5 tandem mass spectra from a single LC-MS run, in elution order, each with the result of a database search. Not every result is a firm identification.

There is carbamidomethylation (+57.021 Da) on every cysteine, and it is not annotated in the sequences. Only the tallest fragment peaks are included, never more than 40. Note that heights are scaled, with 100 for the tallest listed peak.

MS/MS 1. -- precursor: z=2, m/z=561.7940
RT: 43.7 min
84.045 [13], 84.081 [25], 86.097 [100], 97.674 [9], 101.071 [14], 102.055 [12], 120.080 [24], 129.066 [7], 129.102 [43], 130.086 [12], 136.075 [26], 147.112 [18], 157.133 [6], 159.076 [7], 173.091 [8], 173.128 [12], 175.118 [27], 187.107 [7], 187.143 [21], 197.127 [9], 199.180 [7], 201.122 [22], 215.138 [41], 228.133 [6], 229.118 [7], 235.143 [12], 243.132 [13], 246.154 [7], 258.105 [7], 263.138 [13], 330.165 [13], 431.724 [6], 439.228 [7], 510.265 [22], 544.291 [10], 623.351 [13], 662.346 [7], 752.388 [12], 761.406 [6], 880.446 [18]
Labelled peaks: y1 (175.118), y3 (439.228), y4 (510.265), y5 (623.351), y6 (752.388), y7 (880.446), b2 (243.132), y7-H2O++ (431.724), a2 (215.138), internal AT (173.091), internal EQ (258.105), imm E-H2O (84.045), imm L/I (86.097), imm Q (101.071), imm E (102.055), imm Y (136.075)
Peptide call: LEQEIATYR
P(correct): 0.95
Chemical formula: C49H79N13O17; Precursor error: +1.6 ppm; Residues whose order the peaks leave open: L1-E2, T7-Y8

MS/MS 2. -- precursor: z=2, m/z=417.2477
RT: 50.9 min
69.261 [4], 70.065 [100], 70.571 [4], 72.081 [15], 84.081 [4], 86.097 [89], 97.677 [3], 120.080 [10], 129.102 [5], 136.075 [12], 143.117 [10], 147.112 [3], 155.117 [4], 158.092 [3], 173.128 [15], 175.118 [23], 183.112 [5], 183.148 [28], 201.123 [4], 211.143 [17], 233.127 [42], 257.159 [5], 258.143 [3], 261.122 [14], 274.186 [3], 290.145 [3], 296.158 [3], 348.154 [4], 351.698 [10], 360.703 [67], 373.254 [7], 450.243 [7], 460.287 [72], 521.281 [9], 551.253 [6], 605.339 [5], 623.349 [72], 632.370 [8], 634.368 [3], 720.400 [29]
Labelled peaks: y1 (175.118), y2 (274.186), y3 (373.254), y4 (460.287), y5 (623.349), y6 (720.400), y6++ (360.703), b2 (211.143), y1-NH3 (158.092), y2-NH3 (257.159), y5-H2O (605.339), y6-H2O++ (351.698), a2 (183.148), internal PY-CO (233.127), internal PY (261.122), internal PYS (348.154), imm P (70.065), imm V (72.081), imm L/I (86.097), imm Y (136.075)
Peptide call: LPYSVVR
P(correct): 0.85
Lower-ranked matches: IPYSVVR (prob. 0.10)
Chemical formula: C39H64N10O10; Precursor error: +0.2 ppm; Residues whose order the peaks leave open: none

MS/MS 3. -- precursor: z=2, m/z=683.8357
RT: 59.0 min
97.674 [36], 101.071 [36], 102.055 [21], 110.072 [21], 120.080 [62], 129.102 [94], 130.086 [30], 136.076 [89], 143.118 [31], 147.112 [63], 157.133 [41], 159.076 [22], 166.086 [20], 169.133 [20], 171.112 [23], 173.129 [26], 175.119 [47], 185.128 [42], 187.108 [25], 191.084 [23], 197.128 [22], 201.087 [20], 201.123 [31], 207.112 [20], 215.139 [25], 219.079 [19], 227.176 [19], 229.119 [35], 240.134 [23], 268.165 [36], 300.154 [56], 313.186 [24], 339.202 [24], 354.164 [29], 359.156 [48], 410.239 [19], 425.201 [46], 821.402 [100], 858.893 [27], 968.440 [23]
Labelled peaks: no assignments
Peptide call: unassigned

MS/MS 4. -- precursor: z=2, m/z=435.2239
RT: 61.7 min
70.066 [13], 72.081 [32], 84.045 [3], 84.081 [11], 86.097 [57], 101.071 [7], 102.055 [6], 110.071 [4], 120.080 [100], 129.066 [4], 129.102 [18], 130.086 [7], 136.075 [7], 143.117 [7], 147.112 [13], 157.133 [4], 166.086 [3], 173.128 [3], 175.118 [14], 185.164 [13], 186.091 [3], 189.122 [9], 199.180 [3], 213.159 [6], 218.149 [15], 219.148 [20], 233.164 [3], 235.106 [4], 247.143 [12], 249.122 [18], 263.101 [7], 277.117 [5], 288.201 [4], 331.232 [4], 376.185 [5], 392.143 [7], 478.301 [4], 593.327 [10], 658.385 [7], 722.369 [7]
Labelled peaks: no assignments
Peptide call: not identified

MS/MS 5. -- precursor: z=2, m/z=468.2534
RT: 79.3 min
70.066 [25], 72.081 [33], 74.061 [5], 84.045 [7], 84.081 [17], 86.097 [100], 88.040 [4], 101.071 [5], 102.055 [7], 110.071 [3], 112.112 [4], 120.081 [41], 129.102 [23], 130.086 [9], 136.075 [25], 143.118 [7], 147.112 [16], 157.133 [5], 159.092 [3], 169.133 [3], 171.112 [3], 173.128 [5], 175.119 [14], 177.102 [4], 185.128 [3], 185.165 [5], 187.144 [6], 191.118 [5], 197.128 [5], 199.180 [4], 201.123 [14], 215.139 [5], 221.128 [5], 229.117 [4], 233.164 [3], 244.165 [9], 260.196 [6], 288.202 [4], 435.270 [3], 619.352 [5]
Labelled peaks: no assignments
Peptide call: no confident match

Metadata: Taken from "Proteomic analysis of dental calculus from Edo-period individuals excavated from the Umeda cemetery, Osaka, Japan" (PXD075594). Sample organism: Homo sapiens. Conditions of this sample: material: dental calculus (archaeological). The peptides come from proteins digested with trypsin. Fragmentation by HCD; spectra measured on Q Exactive Plus.